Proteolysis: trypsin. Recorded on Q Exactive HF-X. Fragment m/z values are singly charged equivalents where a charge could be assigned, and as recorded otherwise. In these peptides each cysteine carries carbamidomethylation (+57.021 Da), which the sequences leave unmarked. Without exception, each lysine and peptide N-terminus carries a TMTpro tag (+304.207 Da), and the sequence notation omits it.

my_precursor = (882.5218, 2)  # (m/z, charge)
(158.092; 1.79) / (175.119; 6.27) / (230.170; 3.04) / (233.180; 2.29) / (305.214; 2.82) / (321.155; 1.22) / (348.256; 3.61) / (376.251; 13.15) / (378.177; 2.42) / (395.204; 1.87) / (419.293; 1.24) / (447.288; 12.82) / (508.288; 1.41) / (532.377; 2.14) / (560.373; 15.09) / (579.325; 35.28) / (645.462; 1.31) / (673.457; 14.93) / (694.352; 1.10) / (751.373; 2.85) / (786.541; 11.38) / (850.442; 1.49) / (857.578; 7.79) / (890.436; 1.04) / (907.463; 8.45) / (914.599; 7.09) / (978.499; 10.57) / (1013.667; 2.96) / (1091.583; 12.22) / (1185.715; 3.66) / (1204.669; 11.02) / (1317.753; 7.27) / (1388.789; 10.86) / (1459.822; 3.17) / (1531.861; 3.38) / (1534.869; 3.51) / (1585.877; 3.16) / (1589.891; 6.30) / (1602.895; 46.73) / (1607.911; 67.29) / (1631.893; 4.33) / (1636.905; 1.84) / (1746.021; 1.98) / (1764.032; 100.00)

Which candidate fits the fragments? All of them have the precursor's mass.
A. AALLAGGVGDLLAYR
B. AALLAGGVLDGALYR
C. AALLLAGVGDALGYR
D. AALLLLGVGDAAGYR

Candidate C, AALLLAGVGDALGYR. Matches among the b and y ions: 10 for A, 13 for B, 22 for C and 13 for D.

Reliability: very strong
Peaks accounted for: 158.092 [y(1)-NH3] | 175.119 [y(1)] | 305.214 [tag ion] | 321.155 [y(2)-NH3] | 348.256 [a(1)] | 376.251 [b(1)] | 378.177 [y(3)-NH3] | 395.204 [y(3)] | 419.293 [a(2)] | 447.288 [b(2)] | 508.288 [y(4)] | 532.377 [a(3)] | 560.373 [b(3)] | 579.325 [y(5)] | 645.462 [a(4)] | 673.457 [b(4)] | 694.352 [y(6)] | 751.373 [y(7)] | 786.541 [b(5)] | 850.442 [y(8)] | 857.578 [b(6)] | 890.436 [y(9)-NH3] | 907.463 [y(9)] | 914.599 [b(7)] | 978.499 [y(10)] | 1013.667 [b(8)] | 1091.583 [y(11)] | 1185.715 [b(10)] | 1204.669 [y(12)] | 1317.753 [y(13)] | 1388.789 [y(14)] | 1764.032 [p]